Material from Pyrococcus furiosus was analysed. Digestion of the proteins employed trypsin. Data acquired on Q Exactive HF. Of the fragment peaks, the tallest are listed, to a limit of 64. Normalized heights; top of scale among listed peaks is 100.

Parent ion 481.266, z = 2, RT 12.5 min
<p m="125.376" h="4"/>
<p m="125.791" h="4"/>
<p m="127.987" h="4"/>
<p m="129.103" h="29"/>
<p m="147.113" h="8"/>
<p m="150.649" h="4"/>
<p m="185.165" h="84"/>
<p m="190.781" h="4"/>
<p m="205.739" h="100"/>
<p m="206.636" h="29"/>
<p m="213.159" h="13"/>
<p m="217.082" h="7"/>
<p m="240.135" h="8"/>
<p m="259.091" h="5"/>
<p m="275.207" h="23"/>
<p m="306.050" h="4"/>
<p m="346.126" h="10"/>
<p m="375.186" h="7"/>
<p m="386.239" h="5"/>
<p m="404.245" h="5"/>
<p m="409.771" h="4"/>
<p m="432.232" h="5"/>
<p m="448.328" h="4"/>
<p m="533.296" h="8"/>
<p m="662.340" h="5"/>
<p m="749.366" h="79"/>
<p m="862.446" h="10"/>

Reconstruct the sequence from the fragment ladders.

Precursor at m/z 481.266 and 2+, hence neutral mass 960.517 Da.

y ions, from the C-terminus, starting at water plus a proton (19.018):
y1 147.113: +128.095 = K
y2 275.207: +128.094 = K
y3 404.245: +129.038 = E
y4 533.296: +129.051 = E
y5 662.340: +129.044 = E
y6 749.366: +87.026 = S
y7 862.446: +113.080 = L/I
The gap from the last y ion to the whole peptide (MH+) is 99.08, which corresponds to V

With a calculated mass of 960.513 Da, VLSEEEKK is the matched peptide. Note that the steps do not separate L from I.

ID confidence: secure, 99%
Annotation:
a(2)+ 185.165
y(6)+ 749.366
y(1)-H2O+ 129.103
y(2)+ 275.207
b(2)+ 213.159
y(7)+ 862.446
internal SEE 346.126
y(1)+ 147.113
y(4)+ 533.296
internal SE 217.082
y(6)++ 375.186
y(5)+ 662.340
internal EE 259.091
y(3)-H2O+ 386.239
y(3)+ 404.245